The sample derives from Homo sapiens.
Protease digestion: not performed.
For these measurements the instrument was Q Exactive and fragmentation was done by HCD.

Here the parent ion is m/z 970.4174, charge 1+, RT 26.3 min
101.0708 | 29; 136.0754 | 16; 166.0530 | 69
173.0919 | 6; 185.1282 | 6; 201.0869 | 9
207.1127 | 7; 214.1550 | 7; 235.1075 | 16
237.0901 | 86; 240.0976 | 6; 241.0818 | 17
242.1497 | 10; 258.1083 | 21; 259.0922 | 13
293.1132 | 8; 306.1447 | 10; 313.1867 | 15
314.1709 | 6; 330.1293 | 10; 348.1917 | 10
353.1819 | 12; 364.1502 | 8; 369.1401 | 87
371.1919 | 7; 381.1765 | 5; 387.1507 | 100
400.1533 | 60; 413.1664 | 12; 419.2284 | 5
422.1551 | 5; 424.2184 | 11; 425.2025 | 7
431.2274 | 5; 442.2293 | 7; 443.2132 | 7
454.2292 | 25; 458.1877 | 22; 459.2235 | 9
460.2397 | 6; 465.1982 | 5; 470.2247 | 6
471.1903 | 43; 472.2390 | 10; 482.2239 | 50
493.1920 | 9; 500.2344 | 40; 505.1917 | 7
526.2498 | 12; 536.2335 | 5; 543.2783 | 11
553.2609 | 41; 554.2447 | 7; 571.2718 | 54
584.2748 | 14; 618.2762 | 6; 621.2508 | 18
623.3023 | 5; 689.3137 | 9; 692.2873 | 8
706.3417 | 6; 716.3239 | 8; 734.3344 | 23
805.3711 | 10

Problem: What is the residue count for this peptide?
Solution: 8 residues.

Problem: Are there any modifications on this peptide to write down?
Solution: Yes. The peptide carries the following: oxidation on M8.

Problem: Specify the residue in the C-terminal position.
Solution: Methionine (M)

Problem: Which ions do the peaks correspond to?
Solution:
101.0708	imm Q
136.0754	imm Y
166.0530	y(1)
173.0919	y(2)-CH4SO
185.1282	int. IA
207.1127	int. AY-CO
214.1550	int. QI-CO
235.1075	int. AY
237.0901	y(2)
240.0976	int. EQ-H2O
242.1497	int. QI
258.1083	int. EQ
259.0922	b(2)
306.1447	int. AYA
313.1867	int. QIA
348.1917	int. IAY
353.1819	int. EQI-H2O
371.1919	int. EQI
387.1507	b(3)
400.1533	y(3)
419.2284	int. IAYA
442.2293	int. EQIA
471.1903	y(4)
472.2390	a(4)
482.2239	b(4)-H2O
500.2344	b(4)
543.2783	a(5)
553.2609	b(5)-H2O
554.2447	b(5)-NH3
571.2718	b(5)
584.2748	y(5)
706.3417	a(6)
716.3239	b(6)-H2O
734.3344	b(6)
805.3711	b(7)

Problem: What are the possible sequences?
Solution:
  EEQIAYAM(+15.99), probability 99%

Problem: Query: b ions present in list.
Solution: b2, b3, b4, b5, b6 and b7.